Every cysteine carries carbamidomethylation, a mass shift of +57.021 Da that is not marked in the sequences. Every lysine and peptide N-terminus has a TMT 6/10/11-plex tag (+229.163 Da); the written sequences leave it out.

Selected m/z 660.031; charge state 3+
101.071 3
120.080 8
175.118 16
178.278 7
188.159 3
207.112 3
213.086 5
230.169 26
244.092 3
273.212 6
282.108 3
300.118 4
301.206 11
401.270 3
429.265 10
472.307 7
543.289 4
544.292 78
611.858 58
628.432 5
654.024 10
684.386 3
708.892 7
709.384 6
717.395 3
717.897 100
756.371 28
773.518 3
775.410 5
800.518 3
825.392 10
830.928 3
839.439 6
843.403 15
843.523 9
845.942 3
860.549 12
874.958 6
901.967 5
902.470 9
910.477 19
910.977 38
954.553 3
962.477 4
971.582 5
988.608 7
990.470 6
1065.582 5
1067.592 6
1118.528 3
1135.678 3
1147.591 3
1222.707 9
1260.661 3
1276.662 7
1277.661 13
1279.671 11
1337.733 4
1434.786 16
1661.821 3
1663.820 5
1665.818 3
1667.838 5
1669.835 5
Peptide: AQDPDSFQSQKIR
P(correct): 99%
Theoretical neutral mass: 1977.0685 Da
Matched intensity: 74%
Bond coverage: 11 of 12
Source protein: hydroxyisourate hydrolase (LOC489647, A0A8C0MZB2)
Observed mass: 1977.071 Da
Matched peaks: 101.071 Q immonium; 120.080 F immonium; 175.118 y_1; 213.086 internal DP; 230.169 tag ion; 244.092 internal QD; 273.212 a_1; 282.108 internal PDS-18; 300.118 internal PDS; 301.206 b_1; 401.270 a_2; 429.265 b_2; 544.292 b_3; 611.858 y_8^2; 628.432 y_3-17; 654.024 precursor-18^3; 708.892 y_10-18^2; 709.384 y_10-17^2; 717.897 y_10^2; 756.371 b_5; 773.518 y_4; 775.410 y_11^2; 825.392 b_6-18; 830.928 y_12-17^2; 839.439 y_12^2; 843.403 b_6; 843.523 y_5-17; 845.942 b_11^2; 860.549 y_5; 962.477 a_7; 971.582 y_6-17; 988.608 y_6; 990.470 b_7; 1118.528 b_8; 1135.678 y_7; 1222.707 y_8; 1337.733 y_9; 1434.786 y_10

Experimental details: The study's record names Canis lupus familiaris and Angiostrongylus vasorum. The sample: material: plasma (citrate); health: healthy; tmt channels: Angiostrongylus vasorum ESP-treated and PBS control, 5 dogs each; extract: post-polymer N-terminal peptides (TAILS). Protein digestion was performed with trypsin. Measured on Orbitrap Fusion Lumos (HCD).